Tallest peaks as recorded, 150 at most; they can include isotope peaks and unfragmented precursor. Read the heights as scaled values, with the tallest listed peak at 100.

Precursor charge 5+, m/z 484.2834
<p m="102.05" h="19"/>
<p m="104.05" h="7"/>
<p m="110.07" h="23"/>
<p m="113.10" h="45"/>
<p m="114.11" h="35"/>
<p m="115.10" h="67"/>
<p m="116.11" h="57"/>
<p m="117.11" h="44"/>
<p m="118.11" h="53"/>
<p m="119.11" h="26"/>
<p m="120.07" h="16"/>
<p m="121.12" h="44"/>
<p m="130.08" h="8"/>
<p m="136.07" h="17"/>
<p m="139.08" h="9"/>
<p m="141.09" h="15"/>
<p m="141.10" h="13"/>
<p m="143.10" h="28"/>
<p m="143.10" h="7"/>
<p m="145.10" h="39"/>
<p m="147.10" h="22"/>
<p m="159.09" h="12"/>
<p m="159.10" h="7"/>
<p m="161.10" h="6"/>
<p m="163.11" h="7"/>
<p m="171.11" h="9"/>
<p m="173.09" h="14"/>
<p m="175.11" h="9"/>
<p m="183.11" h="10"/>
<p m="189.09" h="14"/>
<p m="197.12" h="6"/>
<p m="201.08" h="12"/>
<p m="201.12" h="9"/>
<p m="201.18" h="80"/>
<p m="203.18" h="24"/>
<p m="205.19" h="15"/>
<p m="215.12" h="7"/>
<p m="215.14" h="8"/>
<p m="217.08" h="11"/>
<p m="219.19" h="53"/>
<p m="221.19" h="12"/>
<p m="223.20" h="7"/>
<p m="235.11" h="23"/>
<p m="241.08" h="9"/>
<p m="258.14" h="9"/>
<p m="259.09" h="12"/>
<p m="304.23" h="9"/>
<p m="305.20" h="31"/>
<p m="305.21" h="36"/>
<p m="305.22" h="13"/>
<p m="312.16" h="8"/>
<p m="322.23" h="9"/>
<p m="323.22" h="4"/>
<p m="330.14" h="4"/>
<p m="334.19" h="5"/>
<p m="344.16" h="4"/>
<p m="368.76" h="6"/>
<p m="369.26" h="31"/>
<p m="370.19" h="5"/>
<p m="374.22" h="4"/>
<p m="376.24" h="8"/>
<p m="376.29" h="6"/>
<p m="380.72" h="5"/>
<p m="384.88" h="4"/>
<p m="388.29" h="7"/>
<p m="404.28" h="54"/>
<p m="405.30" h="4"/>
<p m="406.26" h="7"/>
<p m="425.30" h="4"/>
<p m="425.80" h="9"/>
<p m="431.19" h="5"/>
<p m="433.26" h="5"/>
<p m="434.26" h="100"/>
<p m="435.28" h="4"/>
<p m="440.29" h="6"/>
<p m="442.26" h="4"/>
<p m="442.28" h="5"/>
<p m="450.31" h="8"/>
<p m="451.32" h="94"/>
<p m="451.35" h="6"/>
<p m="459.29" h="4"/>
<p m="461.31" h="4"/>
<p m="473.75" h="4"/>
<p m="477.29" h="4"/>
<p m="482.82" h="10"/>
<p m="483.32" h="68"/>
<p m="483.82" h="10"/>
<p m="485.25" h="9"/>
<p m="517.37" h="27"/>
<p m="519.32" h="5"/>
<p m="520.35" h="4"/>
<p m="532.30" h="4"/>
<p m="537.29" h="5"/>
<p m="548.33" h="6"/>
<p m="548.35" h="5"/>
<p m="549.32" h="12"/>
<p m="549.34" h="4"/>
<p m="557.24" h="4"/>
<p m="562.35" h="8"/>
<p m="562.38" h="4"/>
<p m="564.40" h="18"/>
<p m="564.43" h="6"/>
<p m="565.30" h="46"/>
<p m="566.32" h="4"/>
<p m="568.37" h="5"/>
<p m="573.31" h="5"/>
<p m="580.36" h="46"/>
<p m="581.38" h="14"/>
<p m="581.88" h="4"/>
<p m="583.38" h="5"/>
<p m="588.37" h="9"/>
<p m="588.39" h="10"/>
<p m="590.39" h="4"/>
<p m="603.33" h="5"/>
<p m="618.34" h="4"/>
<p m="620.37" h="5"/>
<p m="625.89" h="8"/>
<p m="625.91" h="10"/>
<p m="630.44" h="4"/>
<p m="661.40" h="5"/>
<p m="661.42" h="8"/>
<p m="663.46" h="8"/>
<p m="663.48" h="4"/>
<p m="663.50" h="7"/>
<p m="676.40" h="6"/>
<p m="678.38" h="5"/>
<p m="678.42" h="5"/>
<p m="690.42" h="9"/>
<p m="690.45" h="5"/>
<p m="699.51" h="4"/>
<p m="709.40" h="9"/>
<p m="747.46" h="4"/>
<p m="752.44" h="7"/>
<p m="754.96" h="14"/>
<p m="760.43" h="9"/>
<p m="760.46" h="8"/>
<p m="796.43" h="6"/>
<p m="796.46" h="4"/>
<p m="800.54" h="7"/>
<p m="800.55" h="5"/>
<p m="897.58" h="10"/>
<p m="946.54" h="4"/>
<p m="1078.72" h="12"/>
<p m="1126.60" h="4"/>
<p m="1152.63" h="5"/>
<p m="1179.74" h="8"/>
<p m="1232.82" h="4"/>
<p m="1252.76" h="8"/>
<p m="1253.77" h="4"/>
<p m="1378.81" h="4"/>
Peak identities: {"113.10": "reporter ion", "114.11": "reporter ion", "115.10": "reporter ion", "116.11": "reporter ion", "117.11": "reporter ion", "118.11": "reporter ion", "119.11": "reporter ion", "121.12": "reporter ion", "369.26": "b1²⁺", "425.80": "b2²⁺", "451.32": "y1", "562.35": "y2-H2O", "580.36": "y2", "581.38": "b5-H2O²⁺", "581.88": "b5-H2O²⁺ iso1", "625.89": "b6²⁺", "690.42": "b7²⁺", "709.40": "y3", "754.96": "b8²⁺", "796.43": "y4", "1078.72": "b4", "1179.74": "b5"}
Putative peptide: [+304.2054]-K[+304.2054]LDLTAEELSEEK[+304.2054] [99%]
Modified residues: an iTRAQ 8-plex tag on the N-terminus, an iTRAQ 8-plex tag on K1 and an iTRAQ 8-plex tag on K13; Monoisotopic mass: 2416.3829 Da; Error: -0.9 ppm; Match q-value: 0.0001

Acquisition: Organism of origin: Arachis hypogaea. The sample: run type: fraction series; material: shell; extract: high-pH reversed-phase peptide fraction; itraq channels: mixed treatment conditions. Digestion enzyme: trypsin. Measurements were performed with TripleTOF 5600 as the instrument.